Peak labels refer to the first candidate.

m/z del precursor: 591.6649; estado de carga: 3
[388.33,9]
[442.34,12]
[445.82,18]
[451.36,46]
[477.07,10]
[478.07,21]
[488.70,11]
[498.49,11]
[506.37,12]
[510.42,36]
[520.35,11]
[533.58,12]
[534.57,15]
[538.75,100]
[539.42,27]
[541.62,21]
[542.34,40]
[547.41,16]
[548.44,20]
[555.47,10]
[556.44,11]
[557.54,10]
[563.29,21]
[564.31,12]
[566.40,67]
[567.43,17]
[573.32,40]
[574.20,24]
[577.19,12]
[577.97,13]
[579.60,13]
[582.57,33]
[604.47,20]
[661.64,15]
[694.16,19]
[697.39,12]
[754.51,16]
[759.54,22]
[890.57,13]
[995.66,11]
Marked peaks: 451.36 -> y_1+; 566.40 -> y_2+; 697.39 -> y_3+; 754.51 -> y_4+; 442.34 -> y_5++; 759.54 -> b_4+; 890.57 -> b_5+; 445.82 -> b_5++; 510.42 -> b_6++; 538.75 -> b_7++; 604.47 -> b_8++; 548.44 -> y_7-H2O++ or y_2-H2O+; 567.43 -> y_2+ iso1
Proposed sequence: (tmtpro)-LLEVMEGMDK(tmtpro) 99%
Molecular formula: C65[13C]14H135N13[15N]4O23S2
Precursor error: +1.1 ppm
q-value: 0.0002
Measured neutral mass: 1771.973 Da
Residues whose order the peaks leave open: L1-V4

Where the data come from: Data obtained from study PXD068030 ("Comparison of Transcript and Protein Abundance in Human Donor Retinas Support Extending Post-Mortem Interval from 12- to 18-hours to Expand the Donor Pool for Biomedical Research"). The sample was sourced from Homo sapiens. Recorded for this sample: material: retina (macular punch inferior to fovea); mixed in multiplex: post-mortem interval 12 h and 18 h, 7 donors; fraction: high pH fraction 29% acetonitrile. Proteins were proteolysed with trypsin. The mass spectrometer used was Orbitrap Eclipse, with CID as the fragmentation method. Expect fragment mass errors of up to 0.5 m/z.